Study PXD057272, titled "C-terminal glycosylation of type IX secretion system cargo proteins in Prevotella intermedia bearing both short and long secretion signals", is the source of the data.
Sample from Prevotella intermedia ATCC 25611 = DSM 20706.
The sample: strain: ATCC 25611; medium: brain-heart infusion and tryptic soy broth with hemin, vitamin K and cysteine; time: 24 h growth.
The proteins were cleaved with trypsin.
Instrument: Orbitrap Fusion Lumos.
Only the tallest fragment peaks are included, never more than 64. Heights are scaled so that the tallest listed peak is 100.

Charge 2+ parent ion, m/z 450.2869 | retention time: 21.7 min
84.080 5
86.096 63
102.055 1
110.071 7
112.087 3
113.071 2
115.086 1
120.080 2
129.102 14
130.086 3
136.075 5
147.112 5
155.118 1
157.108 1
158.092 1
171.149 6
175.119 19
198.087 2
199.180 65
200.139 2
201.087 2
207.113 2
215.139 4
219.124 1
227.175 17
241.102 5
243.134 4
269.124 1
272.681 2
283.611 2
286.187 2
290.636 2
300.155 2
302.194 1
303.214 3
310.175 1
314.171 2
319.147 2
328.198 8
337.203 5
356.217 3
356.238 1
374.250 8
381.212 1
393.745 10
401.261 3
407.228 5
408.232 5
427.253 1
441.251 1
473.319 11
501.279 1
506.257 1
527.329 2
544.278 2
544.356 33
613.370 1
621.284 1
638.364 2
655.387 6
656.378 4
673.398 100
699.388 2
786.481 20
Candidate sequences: {"IIEAVAKR": "99%"}
Elemental formula: C40H74N12O11
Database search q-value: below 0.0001
From protein: Beta-ketoacyl-[acyl-carrier-protein] synthase III (fabH, A0A2A6EH02)
Residues: 263-270
Measured neutral mass: 898.559 Da
Residues the ladder does not order: none
Fragment matches:
  84.080 Imm-K-NH3
  86.096 Imm-L/I
  102.055 Imm-E
  112.087 Imm-R-NH3
  157.108 y1-H2O
  158.092 y1-NH3
  175.119 y1
  199.180 a2
  200.139 internal AK
  201.087 internal EA
  215.139 internal IE-CO
  227.175 b2
  243.134 internal IE
  272.681 y5++
  286.187 y2-NH3
  300.155 internal EAV
  303.214 y2
  314.171 internal IEA
  328.198 y6-H2O++
  337.203 y6++
  356.217 b3
  356.238 y3-H2O
  374.250 y3
  393.745 y7++
  427.253 b4
  473.319 y4
  527.329 y5-NH3
  544.356 y5
  655.387 y6-H2O
  673.398 y6
  786.481 y7